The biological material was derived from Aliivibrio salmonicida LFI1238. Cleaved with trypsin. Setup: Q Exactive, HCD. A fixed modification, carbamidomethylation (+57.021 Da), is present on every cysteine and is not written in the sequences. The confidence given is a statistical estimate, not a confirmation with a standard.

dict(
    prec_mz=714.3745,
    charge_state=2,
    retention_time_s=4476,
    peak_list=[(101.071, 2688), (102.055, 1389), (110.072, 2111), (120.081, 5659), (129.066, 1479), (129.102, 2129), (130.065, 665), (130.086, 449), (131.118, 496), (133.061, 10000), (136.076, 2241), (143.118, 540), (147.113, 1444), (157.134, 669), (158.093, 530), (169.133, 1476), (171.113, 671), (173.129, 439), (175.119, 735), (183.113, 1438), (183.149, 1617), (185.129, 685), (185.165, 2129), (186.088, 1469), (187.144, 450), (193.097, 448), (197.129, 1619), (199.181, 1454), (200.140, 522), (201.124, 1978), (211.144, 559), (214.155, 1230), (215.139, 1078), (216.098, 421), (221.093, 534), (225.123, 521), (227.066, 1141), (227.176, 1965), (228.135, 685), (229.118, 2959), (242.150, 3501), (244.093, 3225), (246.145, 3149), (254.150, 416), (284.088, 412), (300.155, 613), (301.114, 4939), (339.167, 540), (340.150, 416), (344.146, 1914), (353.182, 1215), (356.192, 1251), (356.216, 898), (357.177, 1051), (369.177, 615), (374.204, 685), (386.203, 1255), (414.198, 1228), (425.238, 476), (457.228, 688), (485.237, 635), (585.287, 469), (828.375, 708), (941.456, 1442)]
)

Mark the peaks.
133.06 is y1; 301.11 is b3; 242.15 is int(GIA); 244.09 is b2; 246.15 is y2; 229.12 is y2-NH3; 101.07 is Q immonium; 344.15 is int(LDD); 941.46 is b9; 386.20 is a4; 356.19 is y3-H2O; 414.20 is b4; 227.07 is b2-NH3; 357.18 is y3-NH3; 828.38 is b8; 457.23 is int(LDDL); 228.14 is y2-H2O; 374.20 is y3; 485.24 is b5; 300.16 is int(ALD); 216.10 is a2; 284.09 is b3-NH3

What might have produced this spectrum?
- DQGIALDDLLQLN - secure

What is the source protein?
Cell wall lytic enzyme (VSAL_I1622, B6EMC4), residues 106 to 118.